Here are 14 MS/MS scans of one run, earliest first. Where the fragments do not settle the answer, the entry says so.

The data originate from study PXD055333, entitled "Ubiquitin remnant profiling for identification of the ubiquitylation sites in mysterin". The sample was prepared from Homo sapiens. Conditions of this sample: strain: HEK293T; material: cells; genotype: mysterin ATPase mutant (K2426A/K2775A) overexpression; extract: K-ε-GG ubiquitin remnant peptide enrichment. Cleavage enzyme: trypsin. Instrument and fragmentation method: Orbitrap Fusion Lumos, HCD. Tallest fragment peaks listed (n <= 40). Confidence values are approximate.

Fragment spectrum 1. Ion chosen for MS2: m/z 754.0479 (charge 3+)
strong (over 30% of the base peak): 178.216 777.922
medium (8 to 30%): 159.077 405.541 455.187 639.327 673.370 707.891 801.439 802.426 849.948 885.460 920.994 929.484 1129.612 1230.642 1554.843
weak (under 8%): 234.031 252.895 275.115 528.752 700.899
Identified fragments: y4 at 673.370; y5 +Q at 801.439; y6 +Q at 929.484; y8 +SL at 1129.612; y9 +T at 1230.642; y13 at 1554.843; y13++ at 777.922; y15++ +GS at 849.948; y16++ +A at 885.460; y17++ +A at 920.994; b2 +SA at 159.077
Match: SASSSAAGSPGGLTSLQQQK[+114.0429]QR
Match confidence: 90%
Source protein: Vacuolar protein sorting-associated protein 37A (VPS37A, Q8NEZ2)
Position in protein: 10-31

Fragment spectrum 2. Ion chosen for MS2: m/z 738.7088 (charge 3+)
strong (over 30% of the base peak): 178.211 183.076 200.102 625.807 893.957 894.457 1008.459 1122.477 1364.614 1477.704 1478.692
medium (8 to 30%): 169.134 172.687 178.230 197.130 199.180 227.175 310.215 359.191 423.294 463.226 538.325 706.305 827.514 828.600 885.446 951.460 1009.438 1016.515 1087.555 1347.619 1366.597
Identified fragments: y4 at 463.226; y6 +QD at 706.305; y10 at 1122.477; y11 +K[+114.0429] at 1364.614; y12 +L at 1477.704; y15++ +PVL at 893.957; y16++ +D at 951.460; b2 +AQ at 200.102; y15-NH3++ at 885.446; b2-NH3 at 183.076; internal PV-CO at 169.134; internal PV at 197.130; internal LL-CO at 199.180; internal LL at 227.175; internal PVLL at 423.294; y15++ iso1 at 894.457
Match: AQIDPVLLK[+114.0429]NSSQQDNSSR
Match confidence: 90%
Source protein: Remodeling and spacing factor 1 (RSF1, Q96T23)
Position in protein: 207-225

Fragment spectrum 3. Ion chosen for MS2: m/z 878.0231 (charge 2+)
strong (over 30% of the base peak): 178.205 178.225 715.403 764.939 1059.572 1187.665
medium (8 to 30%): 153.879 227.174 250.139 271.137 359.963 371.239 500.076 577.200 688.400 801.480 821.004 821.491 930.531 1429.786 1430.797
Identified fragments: y6 at 688.400; y7 +L at 801.480; y8 +E at 930.531; y9 +E at 1059.572; y10 +K at 1187.665; y11 +K[+114.0429] at 1429.786; y11++ at 715.403; y12++ +V at 764.939; y13++ +L at 821.491; b2 +IL at 227.174; internal K[+114.0429]K at 371.239; y11 iso1 at 1430.797
Match: ILVK[+114.0429]KEELTLEGIR
Match confidence: 98%
Source protein: Eukaryotic initiation factor 4A-I (EIF4A1, P60842)
Position in protein: 234-247

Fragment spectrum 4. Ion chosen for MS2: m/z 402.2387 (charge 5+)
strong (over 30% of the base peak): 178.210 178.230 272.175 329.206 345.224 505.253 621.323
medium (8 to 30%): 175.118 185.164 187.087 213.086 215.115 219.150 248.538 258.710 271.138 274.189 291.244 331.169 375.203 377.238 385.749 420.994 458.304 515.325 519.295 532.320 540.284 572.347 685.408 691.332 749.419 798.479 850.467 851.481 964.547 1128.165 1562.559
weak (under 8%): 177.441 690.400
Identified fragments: y5 at 621.323; y6 +K at 749.419; y7 +T at 850.467; b5 at 685.408; b6 +L at 798.479
Match: K[+114.0429]SKNILFVITKPDVYK
Match confidence: 65%
Other possibilities: KSK[+114.0429]NILFVITKPDVYK (25%)

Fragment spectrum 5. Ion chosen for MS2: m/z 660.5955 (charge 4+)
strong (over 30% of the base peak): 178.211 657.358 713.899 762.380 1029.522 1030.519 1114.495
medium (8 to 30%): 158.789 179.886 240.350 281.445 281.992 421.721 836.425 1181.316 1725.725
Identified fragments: y9 at 1029.522; y12++ +GVK at 657.358; y13++ +L at 713.899; y9 iso1 at 1030.519
Match: VK[+114.0429]ETTYYDVLGVKPNATQEELK
Match confidence: 60%

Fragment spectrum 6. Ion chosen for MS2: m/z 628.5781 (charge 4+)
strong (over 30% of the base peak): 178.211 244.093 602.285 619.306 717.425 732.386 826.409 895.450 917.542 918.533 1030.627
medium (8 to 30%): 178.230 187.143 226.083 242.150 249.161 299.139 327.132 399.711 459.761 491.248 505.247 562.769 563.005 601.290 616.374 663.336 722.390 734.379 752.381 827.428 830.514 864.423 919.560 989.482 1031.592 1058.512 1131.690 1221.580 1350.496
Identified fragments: y5 at 616.374; y6 +T at 717.425; y7 +I at 830.514; y8 +S at 917.542; y9 +I at 1030.627; b2 +DQ at 244.093; b8 at 864.423; b2-H2O at 226.083
Match: DQVAIHEAMEQQTISITK[+114.0429]AGVK
Match confidence: 85%
Source protein: DNA replication licensing factor MCM6 (MCM6, Q14566)
Position in protein: 469-490

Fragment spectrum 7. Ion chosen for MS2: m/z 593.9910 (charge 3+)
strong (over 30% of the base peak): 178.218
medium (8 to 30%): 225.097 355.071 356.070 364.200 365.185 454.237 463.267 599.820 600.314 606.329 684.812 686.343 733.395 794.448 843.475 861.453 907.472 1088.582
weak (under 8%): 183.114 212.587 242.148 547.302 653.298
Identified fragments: y5 at 606.329; y8 +PGF at 907.472; y8++ at 454.237; b3 +[+42.0106]-ALH at 364.200; b4 +V at 463.267; y8-CH4SO at 843.475
Match: [+42.0106]-ALHVPK[+114.0429]APGFAQM[+15.9949]LK
Match confidence: 90%
Source protein: T-complex protein 1 subunit theta (CCT8, P50990)
Position in protein: 2-16

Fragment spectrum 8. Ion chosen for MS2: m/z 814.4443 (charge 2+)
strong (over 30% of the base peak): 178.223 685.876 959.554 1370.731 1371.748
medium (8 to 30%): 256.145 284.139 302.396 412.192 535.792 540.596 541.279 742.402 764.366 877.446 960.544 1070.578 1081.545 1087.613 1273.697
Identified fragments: y8 at 959.554; y9 +Q at 1087.613; y10 +W at 1273.697; y11++ +P at 685.876; b5 at 541.279; y9-NH3 at 1070.578; y9-NH3++ at 535.792; internal PW-CO at 256.145; internal PW at 284.139
Match: GSLPWQGLK[+114.0429]ADTLK
Match confidence: 50%
Other possibilities: GSLPWQGLKADTLK[+114.0429] (40%)

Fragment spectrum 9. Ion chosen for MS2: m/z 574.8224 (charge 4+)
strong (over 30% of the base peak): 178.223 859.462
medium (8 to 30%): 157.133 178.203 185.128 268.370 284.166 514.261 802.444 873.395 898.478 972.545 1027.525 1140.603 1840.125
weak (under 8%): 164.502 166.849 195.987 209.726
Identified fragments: y7 at 802.444; y8 +G at 859.462; y9 +L at 972.545; b2 +AL at 185.128; b9 at 1027.525; b9++ at 514.261; b10 +L at 1140.603; a2 at 157.133
Match: ALESPERPFLAILGGAK[+114.0429]VADK
Match confidence: 90%
Source protein: Phosphoglycerate kinase 1 (PGK1, P00558)
Position in protein: 200-220

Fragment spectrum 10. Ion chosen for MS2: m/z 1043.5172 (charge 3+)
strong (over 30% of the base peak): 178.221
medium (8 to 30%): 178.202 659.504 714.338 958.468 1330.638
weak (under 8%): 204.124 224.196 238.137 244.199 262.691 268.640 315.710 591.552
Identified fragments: y7 at 714.338; y9 +PF at 958.468; y12 +PFQ at 1330.638
Match: SINK[+114.0429]LDSPDPFKLNDPFQPFPGNDSPK
Match confidence: 35%
Other possibilities: SINKLDSPDPFK[+114.0429]LNDPFQPFPGNDSPK (25%)

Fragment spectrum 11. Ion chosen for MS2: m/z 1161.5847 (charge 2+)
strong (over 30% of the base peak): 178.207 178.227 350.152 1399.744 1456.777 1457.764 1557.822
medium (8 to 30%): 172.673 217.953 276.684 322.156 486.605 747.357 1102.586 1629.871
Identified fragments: y6 at 747.357; y8 +K[+114.0429]I at 1102.586; y11 +PSI at 1399.744; y12 +G at 1456.777; y13 +T at 1557.822; b2 +YW at 350.152; a2 at 322.156
Match: YWLC[+57.0215]AATGPSIK[+114.0429]IWDLEGK
Match confidence: 85%
Source protein: Small ribosomal subunit protein RACK1 (RACK1, P63244)
Position in protein: 246-264

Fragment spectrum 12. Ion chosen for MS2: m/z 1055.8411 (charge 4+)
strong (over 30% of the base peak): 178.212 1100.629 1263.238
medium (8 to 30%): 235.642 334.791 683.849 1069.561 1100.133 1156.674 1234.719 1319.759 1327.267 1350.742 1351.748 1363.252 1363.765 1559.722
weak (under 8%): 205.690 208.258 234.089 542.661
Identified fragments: y11 at 1350.742; y19++ at 1100.133; y20++ +L at 1156.674; y22++ +GV at 1234.719; y23++ +G at 1263.238; y24++ +Q at 1327.267; b9 at 1069.561; b13-NH3++ at 683.849; y19++ iso1 at 1100.629; y11 iso1 at 1351.748
Match: NDEELNKLLGGVTIAQGGVLPNIQAVLLPKKTESHK[+114.0429]PGK
Match confidence: 25%
Other possibilities: NDEELNKLLGGVTIAQGGVLPNIQAVLLPKK[+114.0429]TESHKPGK (20%); NDEELNKLLGGVTIAQGGVLPNIQAVLLPK[+114.0429]KTESHKPGK (10%)

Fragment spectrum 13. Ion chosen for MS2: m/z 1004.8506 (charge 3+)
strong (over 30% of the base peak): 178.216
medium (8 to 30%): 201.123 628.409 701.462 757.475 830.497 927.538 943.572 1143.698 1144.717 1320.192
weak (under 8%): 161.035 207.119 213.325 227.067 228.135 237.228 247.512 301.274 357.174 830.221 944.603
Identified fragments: y7 at 701.462; y8 +E at 830.497; y9 +L at 943.572; y11 +SI at 1143.698; b3 +DIQ at 357.174; y23-NH3++ at 1320.192; a2 at 201.123
Match: DIQENDEEAVQVK[+114.0429]EQSILELGSLLAK
Match confidence: 60%

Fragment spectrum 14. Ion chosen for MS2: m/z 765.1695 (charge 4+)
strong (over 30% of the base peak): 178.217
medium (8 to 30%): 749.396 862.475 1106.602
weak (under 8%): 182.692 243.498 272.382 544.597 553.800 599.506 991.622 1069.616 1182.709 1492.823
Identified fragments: y6 at 749.396; y7 +I at 862.475; y9 +PF at 1106.602; y9++ at 553.800; b9 at 1069.616; b10 +I at 1182.709
Match: LPFK[+114.0429]ATTPVIMVGPGTGVAPFIGFIQER
Match confidence: 60%